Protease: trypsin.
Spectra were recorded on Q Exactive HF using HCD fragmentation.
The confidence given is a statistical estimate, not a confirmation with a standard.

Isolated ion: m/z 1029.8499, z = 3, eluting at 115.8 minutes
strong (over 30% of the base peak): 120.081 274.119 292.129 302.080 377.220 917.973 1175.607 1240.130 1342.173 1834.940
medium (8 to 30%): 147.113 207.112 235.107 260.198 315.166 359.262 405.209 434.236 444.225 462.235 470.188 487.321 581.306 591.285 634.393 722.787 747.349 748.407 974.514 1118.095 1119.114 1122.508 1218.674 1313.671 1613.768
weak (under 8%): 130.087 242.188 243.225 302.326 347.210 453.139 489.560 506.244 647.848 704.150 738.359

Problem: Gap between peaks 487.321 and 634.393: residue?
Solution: That is a gap of 147.072, so it matches phenylalanine (F) (residue mass 147.068).

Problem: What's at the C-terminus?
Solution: K = lysine.

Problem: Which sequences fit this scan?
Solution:
* FSGLGFEDSSLLPENEFKNDNLFQVIK, 99%

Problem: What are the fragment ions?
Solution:
y15++	917.973
b3-H2O	274.119
Imm-F	120.081
a4	377.220
b3	292.129
y23++	1342.173
y15	1834.940
y20++	1175.607
y21++	1240.130
y16++	974.514
b6-H2O	591.285
y2	260.198
b5	462.235
b2	235.107
y22++	1313.671
y4	487.321
y19++	1118.095
a2	207.112
y3	359.262
y10	1218.674
int. SGLG	315.166
y1	147.113
b5-H2O	444.225
int. PENE	470.188
y5	634.393
b11-H2O	1122.508
b4	405.209
y2-H2O	242.188
b7	738.359
y1-NH3	130.087

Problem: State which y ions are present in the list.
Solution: y1, y2, y3, y4, y5, y10, y15, y16, y19, y20, y21, y22 and y23.

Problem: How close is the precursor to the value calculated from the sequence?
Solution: The calculated m/z comes out at 1029.8485, for an error of +1.4 ppm.